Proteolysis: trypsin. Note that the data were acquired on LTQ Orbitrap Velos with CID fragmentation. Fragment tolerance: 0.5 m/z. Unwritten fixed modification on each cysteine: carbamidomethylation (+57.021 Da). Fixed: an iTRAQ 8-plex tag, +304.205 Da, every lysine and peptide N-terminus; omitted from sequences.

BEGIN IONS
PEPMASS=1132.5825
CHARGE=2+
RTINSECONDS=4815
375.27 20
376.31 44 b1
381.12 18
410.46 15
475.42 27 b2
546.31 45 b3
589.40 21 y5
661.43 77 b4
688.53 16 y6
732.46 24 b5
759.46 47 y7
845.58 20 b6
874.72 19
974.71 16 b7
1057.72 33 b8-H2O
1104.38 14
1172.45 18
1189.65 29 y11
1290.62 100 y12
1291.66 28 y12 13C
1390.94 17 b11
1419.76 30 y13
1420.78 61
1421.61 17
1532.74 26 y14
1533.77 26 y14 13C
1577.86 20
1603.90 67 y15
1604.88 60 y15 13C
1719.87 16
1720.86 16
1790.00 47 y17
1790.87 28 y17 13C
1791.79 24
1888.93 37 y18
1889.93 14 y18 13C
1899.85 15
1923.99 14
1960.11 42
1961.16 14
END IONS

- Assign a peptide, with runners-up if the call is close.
  AVADALETGEEDAVTEALR (secure)

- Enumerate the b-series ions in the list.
  b1, b2, b3, b4, b5, b6, b7 and b11.

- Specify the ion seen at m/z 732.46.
  That peak, m/z 732.46, is b5: the first 5 residues (AVADA), charge 1+.